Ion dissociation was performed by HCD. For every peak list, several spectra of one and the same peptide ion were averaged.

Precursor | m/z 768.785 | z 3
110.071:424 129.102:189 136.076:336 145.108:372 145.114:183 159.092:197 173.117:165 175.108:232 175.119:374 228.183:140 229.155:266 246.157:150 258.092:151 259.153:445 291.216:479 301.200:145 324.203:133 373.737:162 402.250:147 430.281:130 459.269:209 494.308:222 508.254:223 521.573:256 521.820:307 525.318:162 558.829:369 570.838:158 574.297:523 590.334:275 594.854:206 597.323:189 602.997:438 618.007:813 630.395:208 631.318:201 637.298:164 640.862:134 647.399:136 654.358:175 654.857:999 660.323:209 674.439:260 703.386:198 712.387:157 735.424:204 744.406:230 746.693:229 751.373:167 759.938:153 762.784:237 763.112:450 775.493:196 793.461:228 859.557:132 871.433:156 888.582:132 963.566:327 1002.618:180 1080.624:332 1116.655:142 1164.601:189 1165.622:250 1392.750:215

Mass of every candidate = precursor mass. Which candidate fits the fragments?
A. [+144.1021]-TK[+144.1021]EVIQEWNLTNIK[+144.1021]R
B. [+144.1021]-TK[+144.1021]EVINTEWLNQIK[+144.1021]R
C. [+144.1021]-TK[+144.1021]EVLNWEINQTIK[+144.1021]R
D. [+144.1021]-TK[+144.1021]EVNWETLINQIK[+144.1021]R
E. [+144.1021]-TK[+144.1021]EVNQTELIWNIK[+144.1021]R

It is A, [+144.1021]-TK[+144.1021]EVIQEWNLTNIK[+144.1021]R.

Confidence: very high, 99%
Interpreted peaks:
763.112 precursor-NH3³⁺
175.119 y1
145.108 tag ion
558.829 b7²⁺
674.439 y4
762.784 precursor-H2O³⁺
494.308 b6²⁺
594.854 y8²⁺
159.092 immonium W
775.493 y5
1002.618 y7
373.737 b4²⁺
246.157 b1
1116.655 b7
647.399 b3
324.203 b3²⁺
888.582 y6
859.557 b5
430.281 b5²⁺